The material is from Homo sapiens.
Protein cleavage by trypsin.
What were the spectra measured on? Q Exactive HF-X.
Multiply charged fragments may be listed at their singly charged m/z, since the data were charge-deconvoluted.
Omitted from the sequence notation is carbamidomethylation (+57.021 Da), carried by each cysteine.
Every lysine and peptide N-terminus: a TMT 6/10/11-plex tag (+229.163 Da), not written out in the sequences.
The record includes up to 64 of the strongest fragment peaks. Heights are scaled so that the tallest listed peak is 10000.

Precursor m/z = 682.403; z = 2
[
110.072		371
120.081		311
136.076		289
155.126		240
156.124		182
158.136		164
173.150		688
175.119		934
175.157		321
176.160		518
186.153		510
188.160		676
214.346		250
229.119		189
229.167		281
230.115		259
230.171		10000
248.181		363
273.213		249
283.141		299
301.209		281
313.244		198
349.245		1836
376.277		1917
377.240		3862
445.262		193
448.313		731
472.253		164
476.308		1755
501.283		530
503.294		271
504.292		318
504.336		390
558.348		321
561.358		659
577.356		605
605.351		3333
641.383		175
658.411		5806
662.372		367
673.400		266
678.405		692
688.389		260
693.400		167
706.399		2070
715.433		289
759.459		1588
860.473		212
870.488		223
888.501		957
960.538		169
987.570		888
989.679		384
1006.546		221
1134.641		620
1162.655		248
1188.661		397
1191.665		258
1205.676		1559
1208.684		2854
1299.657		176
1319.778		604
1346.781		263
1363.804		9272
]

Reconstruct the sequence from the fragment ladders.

The precursor ion (m/z 682.403, charge 2+) has a neutral mass of 1362.791 Da.

y series read C-terminus first; origin at water plus a proton (19.018):
y1 376.277: +357.259 = K(+229.16)
y2 504.336: +128.059 = Q
y3 561.358: +57.022 = G
y4 658.411: +97.053 = P
y5 759.459: +101.048 = T
y6 888.501: +129.042 = E
y7 987.570: +99.069 = V
Step from the final y ion to the whole peptide (MH+): 376.23 = F with the terminal +229.16

From a start of one proton (1.007), the b ions read from the N-terminal end:
b1 377.240: +376.233 = F with the terminal +229.16
b2 476.308: +99.068 = V
b3 605.351: +129.043 = E
b4 706.399: +101.048 = T
b6 860.473: +154.074 = a gap, perhaps G + P
What is left from the last b ion to MH+ less water: 485.32 = a gap, perhaps K(+229.16) + Q

The match is the peptide FVETPGQK. Its calculated mass is 1362.791 Da.

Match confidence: high
Peaks accounted for:
y1: 376.277
y2: 504.336
y3: 561.358
y4: 658.411
y5: 759.459
y6: 888.501
y7: 987.570
b1: 377.240
b2: 476.308
b3: 605.351
b4: 706.399
b6: 860.473
y4-NH3: 641.383
y6-H2O: 870.488
b4-H2O: 688.389
a1: 349.245
a2: 448.313
a3: 577.356
a4: 678.405
prec-H2O^2: 673.400
prec: 1363.804
internal-VE: 229.119
internal-PGQ: 283.141
imm(F): 120.081
intact tag: 230.171